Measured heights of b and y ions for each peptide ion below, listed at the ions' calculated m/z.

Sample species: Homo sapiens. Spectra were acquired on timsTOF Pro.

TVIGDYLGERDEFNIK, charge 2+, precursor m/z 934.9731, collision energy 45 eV
260.197 78 y2
314.207 63 b3
374.240 97 y3
486.256 23 b5
521.308 100 y4
649.319 52 b6
650.351 40 y5
762.403 57 b7
765.378 10 y6
921.479 43 y7
948.467 12 b9
1104.568 11 b10
1107.543 48 y9
1555.739 22 y13

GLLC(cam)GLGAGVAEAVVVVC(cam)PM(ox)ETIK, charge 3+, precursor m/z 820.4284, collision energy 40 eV
284.197 45 b3
361.245 17 y3
367.691 69 y6^2+
444.228 47 b4
447.707 36 y7^2+
490.287 19 y4
497.241 51 y8^2+
501.249 46 b5
614.333 87 b6
637.323 27 y5
671.354 33 b7
734.375 100 y6
742.392 35 b8
781.402 40 y14^2+
799.413 38 b9
894.406 67 y7
898.482 39 b10
969.519 17 b11
993.474 80 y8
1088.544 33 y21^2+
1092.543 25 y9
1098.561 47 b12
1169.598 48 b13
1191.611 41 y10
1268.667 21 b14
1367.735 24 b15
1466.804 16 b16
1490.759 41 y13

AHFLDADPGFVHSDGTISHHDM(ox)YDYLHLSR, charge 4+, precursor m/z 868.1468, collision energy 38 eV
209.103 59 b2
262.151 13 y2
356.172 84 b3
375.235 16 y3
462.714 23 b9^2+
469.256 13 b4
512.294 13 y4
536.248 41 b10^2+
584.283 16 b5
607.287 13 y9^2+
625.378 17 y5
654.312 29 b12^2+
655.320 30 b6
664.801 26 y10^2+
697.828 14 b13^2+
733.330 21 y11^2+
755.341 7 b14^2+
770.347 100 b7
788.441 9 y6
801.860 21 y12^2+
845.376 30 y13^2+
867.400 34 b8
901.918 15 y14^2+
903.468 13 y7
924.421 17 b9
934.434 12 b18^2+
980.952 3 y16^2+
1002.964 13 b19^2+
1038.466 16 y17^2+
1066.532 23 y8
1071.489 7 b10
1071.493 7 b20^2+
1081.982 22 y18^2+
1129.006 15 b21^2+
1150.511 19 y19^2+
1170.558 28 b11
1213.567 6 y9
1328.594 11 y10
1350.617 22 y23^2+

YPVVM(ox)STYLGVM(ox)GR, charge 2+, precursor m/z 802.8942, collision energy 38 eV
261.123 37 b2
360.192 43 b3
379.176 55 y3
459.260 100 b4
535.266 32 y5
606.296 49 b5
648.350 71 y6
693.328 32 b6
794.375 39 b7
811.413 16 y7
912.461 29 y8
957.439 30 b8
999.493 25 y9
1146.528 37 y10
1245.597 31 y11
1344.665 15 y12

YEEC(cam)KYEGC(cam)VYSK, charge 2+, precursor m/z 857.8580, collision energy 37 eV
293.113 65 b2
397.208 42 y3
582.186 100 b4
656.307 42 y5
710.281 91 b5
713.329 58 y6
842.371 85 y7
873.345 69 b6
1005.435 45 y8
1133.530 60 y9